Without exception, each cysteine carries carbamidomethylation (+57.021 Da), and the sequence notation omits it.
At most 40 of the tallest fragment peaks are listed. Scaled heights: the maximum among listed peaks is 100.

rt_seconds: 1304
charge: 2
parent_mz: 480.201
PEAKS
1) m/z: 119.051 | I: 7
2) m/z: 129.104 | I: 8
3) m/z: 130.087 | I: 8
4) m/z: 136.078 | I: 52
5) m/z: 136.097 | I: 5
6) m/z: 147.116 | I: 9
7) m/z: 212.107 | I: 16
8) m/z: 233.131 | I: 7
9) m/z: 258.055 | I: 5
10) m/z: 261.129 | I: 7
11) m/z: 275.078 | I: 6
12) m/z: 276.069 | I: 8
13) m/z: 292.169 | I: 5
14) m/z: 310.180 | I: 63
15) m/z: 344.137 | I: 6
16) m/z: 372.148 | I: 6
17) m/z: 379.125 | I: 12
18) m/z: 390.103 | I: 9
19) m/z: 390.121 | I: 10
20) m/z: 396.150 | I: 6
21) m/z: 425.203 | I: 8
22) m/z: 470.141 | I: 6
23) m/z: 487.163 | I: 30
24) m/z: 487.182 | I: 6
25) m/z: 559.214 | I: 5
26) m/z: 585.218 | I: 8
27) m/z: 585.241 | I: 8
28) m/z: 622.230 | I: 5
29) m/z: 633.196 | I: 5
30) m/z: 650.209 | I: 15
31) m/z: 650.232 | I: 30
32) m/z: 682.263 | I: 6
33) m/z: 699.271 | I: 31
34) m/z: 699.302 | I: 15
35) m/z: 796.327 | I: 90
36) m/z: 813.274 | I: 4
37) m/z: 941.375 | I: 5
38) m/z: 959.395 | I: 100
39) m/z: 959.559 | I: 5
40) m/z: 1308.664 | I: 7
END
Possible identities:
1. YPNCDYK	99%
Modified residues: only the fixed ones
Calculated mass: 958.3855 Da
Bond coverage: 6 of 6
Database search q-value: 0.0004
Neutral mass: 958.387 Da
Stretches of unproven order: none
Marked peaks:
  130.087 y1-NH3
  136.078 immonium Y
  233.131 a2
  310.180 y2
  425.203 y3
  487.163 internal PNCD
  585.241 y4
  622.230 a5
  633.196 b5-NH3
  650.232 b5
  682.263 y5-NH3
  699.271 y5
  796.327 y6
  813.274 b6
  959.395 parent

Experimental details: This sample is of Mus musculus origin. Sample details: material: urine. Proteolysis: trypsin. Analysis was carried out on TripleTOF 5600.